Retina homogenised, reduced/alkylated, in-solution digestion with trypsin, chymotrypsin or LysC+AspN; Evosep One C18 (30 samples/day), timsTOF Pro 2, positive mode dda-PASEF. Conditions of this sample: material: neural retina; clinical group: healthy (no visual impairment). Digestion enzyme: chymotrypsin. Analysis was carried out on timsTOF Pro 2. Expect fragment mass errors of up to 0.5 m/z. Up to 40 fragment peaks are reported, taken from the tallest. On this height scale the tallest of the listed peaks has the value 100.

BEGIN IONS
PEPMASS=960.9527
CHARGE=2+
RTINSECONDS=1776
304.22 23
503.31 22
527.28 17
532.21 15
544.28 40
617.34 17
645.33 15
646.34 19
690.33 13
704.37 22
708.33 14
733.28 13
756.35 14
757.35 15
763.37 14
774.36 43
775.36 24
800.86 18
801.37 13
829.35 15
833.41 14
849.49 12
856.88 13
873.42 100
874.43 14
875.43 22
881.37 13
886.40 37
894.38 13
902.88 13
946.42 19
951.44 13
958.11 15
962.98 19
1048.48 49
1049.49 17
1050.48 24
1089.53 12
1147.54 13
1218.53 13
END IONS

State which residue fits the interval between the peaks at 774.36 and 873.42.
Here the gap is 99.06, a match for valine (V) with its residue mass of 99.07.

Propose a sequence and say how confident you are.
SLEDVTEVSEQSNQATAL - 99%

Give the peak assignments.
304.22: y3 +TAL; 503.31: y5 +QA; 617.34: y6 +N; 704.37: y7 +S; 1048.48: y10 +SEQ; 1147.54: y11 +V; 544.28: b5; 645.33: b6 +T; 774.36: b7 +E; 873.42: b8 +V; 1089.53: b10 +SE; 527.28: b5-NH3; 756.35: b7-H2O; 757.35: b7-NH3; 775.36: b7 M+1; 874.43: b8 M+1; 1049.49: y10 M+1